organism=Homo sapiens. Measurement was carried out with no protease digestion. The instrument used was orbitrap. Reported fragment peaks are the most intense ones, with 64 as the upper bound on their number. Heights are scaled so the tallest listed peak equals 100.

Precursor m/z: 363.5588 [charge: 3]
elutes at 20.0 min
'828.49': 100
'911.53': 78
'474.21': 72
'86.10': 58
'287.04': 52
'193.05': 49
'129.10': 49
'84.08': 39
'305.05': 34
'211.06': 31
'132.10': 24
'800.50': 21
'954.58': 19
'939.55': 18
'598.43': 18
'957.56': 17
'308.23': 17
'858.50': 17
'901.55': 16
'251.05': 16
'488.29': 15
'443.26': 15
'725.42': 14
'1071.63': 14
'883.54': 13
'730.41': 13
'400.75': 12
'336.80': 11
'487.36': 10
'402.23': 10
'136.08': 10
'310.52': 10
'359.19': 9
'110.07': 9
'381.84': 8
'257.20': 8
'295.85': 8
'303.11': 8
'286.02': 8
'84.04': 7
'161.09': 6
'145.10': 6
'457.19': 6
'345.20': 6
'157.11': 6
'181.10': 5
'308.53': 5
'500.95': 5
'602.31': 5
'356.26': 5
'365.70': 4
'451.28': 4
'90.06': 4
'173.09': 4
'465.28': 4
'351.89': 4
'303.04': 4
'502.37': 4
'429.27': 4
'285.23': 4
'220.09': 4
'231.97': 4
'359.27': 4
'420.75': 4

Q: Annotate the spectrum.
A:
* 474.21 = b4
* 86.10 = imm. L/I
* 84.08 = imm. K-NH3
* 132.10 = y1
* 939.55 = b8-H2O
* 598.43 = y5-NH3
* 957.56 = b8
* 308.23 = y5^2
* 858.50 = b7
* 730.41 = b6
* 487.36 = y4
* 359.19 = b3
* 457.19 = b4-NH3
* 602.31 = b5
* 356.26 = int(KKV)
* 365.70 = b6^2
* 359.27 = y3
* 420.75 = b7-H2O^2

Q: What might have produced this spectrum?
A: RAMDKKKVL (secure, 99%)

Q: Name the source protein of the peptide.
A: 26S proteasome regulatory subunit 8 (PSMC5, P62195), residues 78 to 86.

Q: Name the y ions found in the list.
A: y1, y3, y4 and y5.